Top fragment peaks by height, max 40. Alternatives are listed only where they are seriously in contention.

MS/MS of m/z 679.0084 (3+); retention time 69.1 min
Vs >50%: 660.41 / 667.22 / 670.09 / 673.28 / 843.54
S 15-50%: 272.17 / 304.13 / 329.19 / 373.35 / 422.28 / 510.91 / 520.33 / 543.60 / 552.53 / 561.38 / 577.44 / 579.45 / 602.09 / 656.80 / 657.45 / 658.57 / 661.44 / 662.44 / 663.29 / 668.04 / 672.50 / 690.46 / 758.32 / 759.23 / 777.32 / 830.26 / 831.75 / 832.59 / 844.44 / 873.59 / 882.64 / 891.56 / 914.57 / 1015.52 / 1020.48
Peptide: (tmt)-FAELSNETAGEHFTPR, confident
Mods: a TMT 6/10/11-plex tag on the N-terminus | Molecular formula: C87[13C]4H136N23[15N]O29 | Monoisotopic mass: 2034.0010 Da | Share of listed intensity explained: 55% | Bonds covered: 11 of 15 | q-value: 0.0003 | Protein match: site-specific DNA-methyltransferase (adenine-specific) (Synpcc7942_1060, Q31PC9) | Protein positions: 259-274 | Species: Synechococcus elongatus | Measured neutral mass: 2034.003 Da
Peak labels: y_2 = 272.17, y_5(2+) = 329.19, y_3 = 373.35, y_7(2+) = 422.28, y_4 = 520.33, b_8-H2O(2+) = 552.53, b_8(2+) = 561.38, b_3 = 577.44, y_5 = 657.45, y_5+i = 658.57, b_4-H2O = 672.50, b_4 = 690.46, b_12(2+) = 758.32, y_15(2+) = 830.26, b_13(2+) = 831.75, y_7 = 843.54, y_7+i = 844.44, b_6-H2O or b_14-H2O(2+) = 873.59, b_14(2+) = 882.64, b_6 = 891.56, y_8 = 914.57, y_9 = 1015.52, b_7 = 1020.48

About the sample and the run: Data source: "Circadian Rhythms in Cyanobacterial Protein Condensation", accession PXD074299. Sample from Synechococcus elongatus PCC 7942 = FACHB-805. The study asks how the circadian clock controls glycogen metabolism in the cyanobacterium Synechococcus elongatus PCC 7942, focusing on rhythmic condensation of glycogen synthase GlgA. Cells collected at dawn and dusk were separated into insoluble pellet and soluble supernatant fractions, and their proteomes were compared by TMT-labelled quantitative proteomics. Experimental condition: strain: PCC 7942; time: dawn; extract: insoluble pellet fraction. Digest: trypsin. Precursors were fragmented using CID; instrument: Orbitrap Fusion Lumos. Fragments were measured at unit resolution, so match them within 0.5 m/z.